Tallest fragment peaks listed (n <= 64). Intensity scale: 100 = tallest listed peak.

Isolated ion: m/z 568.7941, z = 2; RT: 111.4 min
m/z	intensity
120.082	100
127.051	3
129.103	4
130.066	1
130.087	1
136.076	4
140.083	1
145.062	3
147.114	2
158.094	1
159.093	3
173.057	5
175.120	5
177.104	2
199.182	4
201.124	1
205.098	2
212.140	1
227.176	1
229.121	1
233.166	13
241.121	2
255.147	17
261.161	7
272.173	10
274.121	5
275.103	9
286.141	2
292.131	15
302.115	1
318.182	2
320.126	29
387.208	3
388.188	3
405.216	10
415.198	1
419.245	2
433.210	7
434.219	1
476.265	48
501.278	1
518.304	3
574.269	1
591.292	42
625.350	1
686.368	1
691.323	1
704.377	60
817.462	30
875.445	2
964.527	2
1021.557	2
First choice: DGFLDLTEVK
Probability: 85%
Close rivals: something else (15%)
Modifications: none | Precursor mass error: -2.2 ppm | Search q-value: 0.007 | Protein: EF-hand domain-containing protein (A0A8R1WK95) | Neutral mass: 1135.574 Da
Peaks accounted for:
  147.114 y1 +K
  476.265 y4 +TEV
  704.377 y6 +DL
  817.462 y7 +L
  964.527 y8 +F
  1021.557 y9 +G
  173.057 b2 +DG
  320.126 b3 +F
  433.210 b4 +L
  129.103 y1-H2O
  130.087 y1-NH3
  686.368 y6-H2O
  302.115 b3-H2O
  415.198 b4-H2O
  145.062 a2
  292.131 a3
  405.216 a4
  177.104 int(GF-CO)
  201.124 int(LD-CO)
  205.098 int(GF)
  229.121 int(LD)
  233.166 int(FL-CO)
  261.161 int(FL)
  318.182 int(GFL)
  120.082 immonium F

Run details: This one is from Bombyx mori. Sample details: material: whole animal; time: egg, freshly laid (white); stage: egg. The peptides come from proteins digested with trypsin. Setup: Orbitrap Exploris 480, HCD.